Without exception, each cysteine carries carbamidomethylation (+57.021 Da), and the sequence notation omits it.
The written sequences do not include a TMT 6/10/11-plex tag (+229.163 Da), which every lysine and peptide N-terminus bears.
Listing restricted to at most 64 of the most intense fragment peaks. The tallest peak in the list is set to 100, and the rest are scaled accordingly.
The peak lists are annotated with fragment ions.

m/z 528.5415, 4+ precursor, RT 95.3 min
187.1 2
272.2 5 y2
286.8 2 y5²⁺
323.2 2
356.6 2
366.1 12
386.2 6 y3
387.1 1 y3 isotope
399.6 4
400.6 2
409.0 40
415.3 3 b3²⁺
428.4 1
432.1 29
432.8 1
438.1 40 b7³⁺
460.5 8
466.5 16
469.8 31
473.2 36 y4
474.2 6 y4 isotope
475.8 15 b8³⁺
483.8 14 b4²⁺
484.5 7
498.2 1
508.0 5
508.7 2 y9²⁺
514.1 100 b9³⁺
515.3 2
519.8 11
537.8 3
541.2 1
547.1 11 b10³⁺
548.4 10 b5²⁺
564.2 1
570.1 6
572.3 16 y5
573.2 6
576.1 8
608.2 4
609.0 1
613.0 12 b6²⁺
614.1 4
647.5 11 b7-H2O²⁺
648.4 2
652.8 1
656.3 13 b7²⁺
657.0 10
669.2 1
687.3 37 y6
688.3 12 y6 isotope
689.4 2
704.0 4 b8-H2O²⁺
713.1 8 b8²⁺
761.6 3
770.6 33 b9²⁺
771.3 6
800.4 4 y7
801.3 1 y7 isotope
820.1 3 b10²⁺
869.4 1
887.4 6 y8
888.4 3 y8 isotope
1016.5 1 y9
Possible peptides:
- IKEHEESLDVSNPR (prob. 99%)
Mods: only the fixed ones | Calculated mass: 2110.1424 Da | Precursor error: -2.6 ppm | Backbone bonds with an ion: 10 of 13 | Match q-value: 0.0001 | Precursor neutral mass: 2110.137 Da | Order not shown by the fragments: I1-E3, P13-R14

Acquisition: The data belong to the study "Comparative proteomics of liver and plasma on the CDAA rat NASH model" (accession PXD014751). The origin of the sample is Rattus norvegicus. The protease used was trypsin. Fragmentation: CID; instrument: Orbitrap Fusion Lumos. Expect fragment mass errors of up to 0.5 m/z.